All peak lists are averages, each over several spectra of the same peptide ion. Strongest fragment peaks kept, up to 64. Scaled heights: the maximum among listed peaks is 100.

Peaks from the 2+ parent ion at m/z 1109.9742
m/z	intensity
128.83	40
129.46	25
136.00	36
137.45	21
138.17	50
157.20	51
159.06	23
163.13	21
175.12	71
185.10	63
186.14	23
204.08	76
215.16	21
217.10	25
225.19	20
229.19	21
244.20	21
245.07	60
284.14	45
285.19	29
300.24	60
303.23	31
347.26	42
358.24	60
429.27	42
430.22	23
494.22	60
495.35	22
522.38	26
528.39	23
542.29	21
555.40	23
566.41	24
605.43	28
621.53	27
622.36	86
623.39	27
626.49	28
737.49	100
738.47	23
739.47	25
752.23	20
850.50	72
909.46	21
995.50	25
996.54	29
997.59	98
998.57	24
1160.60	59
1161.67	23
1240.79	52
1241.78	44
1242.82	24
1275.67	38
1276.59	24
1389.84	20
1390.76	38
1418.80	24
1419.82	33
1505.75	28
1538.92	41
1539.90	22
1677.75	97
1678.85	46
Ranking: {"ALDELGDDDDYFIDQFGDR": "99%"}
Explained intensity: 52%
Bonds covered: 15 of 18
Order not shown by the fragments: A1-L2, G6-D7, G17-D18
Ions assigned: imm Y at 136.00; a2 or y1-H2O at 157.20; y1 at 175.12; b2 at 185.10; b3 at 300.24; y3 at 347.26; b4 at 429.27; y4 at 494.22; y4 13C at 495.35; b5 at 542.29; y5-NH3 at 605.43; y5 at 622.36; y5 13C at 623.39; y6 at 737.49; y6 13C at 738.47; y7 at 850.50; y8 at 997.59; y8 13C at 998.57; y9 at 1160.60; y9 13C at 1161.67; y10 at 1275.67; y10 13C at 1276.59; y11 at 1390.76; y12 at 1505.75; y14 at 1677.75; y14 13C at 1678.85

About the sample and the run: Sample organism: Zea mays. Tandem mass spectra were obtained by HCD. Low-resolution MS/MS; allow 0.5 m/z on fragment masses.